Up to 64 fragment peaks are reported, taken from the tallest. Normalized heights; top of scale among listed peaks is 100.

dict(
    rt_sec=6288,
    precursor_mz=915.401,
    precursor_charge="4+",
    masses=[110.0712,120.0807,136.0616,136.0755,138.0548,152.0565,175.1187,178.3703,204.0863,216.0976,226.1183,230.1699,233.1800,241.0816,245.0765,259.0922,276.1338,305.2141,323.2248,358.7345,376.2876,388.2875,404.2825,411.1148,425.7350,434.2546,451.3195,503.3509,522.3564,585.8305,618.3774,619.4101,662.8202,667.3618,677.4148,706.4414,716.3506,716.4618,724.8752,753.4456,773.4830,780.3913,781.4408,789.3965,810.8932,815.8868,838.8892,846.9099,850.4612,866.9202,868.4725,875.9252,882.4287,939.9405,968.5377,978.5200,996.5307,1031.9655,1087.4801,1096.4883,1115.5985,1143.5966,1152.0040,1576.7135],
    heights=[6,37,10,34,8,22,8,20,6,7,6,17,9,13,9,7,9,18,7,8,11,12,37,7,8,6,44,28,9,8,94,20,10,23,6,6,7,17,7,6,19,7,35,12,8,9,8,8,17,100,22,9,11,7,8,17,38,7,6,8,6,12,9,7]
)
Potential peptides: {"[+304.2071]-VVDYSQFQES[+79.9663]DDADEDYGRDS[+79.9663]GPPAK[+304.2071]": "99%"}
Modifications: a TMTpro tag on the N-terminus, phosphorylation on S10, phosphorylation on S21 and a TMTpro tag on K26 | Chemical formula: C138[13C]14H228N34[15N]4O62P2 | Theoretical neutral mass: 3657.5683 Da | Backbone bonds with an ion: 13 of 25 | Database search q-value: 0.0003 | Source protein: Nuclear ubiquitous casein and cyclin-dependent kinase substrate 1 (Nucks1, Q80XU3)
Ions assigned: immonium F at 120.0807; immonium Y at 136.0755; internal-SQ at 216.0976; internal-DE at 245.0765; internal-QF at 276.1338; tag ion at 305.2141; y4^2 at 358.7345; a1 at 376.2876; b1 at 404.2825; y1 at 451.3195; b2 at 503.3509; y2 at 522.3564; y9-H3PO4^2 at 585.8305; b3 at 618.3774; y3 at 619.4101; y10-H3PO4^2 at 667.3618; y10^2 at 716.3506; y4 at 716.4618; y11-H3PO4^2 at 724.8752; a4 at 753.4456; y5 at 773.4830; b4 at 781.4408; y12-H3PO4^2 at 789.3965; y13-H3PO4^2 at 846.9099; b5-H2O at 850.4612; b5 at 868.4725; y14-H3PO4^2 at 882.4287; y15-H3PO4^2 at 939.9405; a6 at 968.5377; b6-H2O at 978.5200; b6 at 996.5307; a7 at 1115.5985; b7 at 1143.5966

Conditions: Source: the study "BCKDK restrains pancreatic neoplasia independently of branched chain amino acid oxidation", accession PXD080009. The sample is from Mus musculus. Experimental condition: material: pancreas tissue; extract: phosphopeptide enrichment (Fe-NTA). Enzymatic digestion was performed using trypsin. The peptide ions were fragmented by HCD; the mass spectrometer was Orbitrap Fusion Lumos.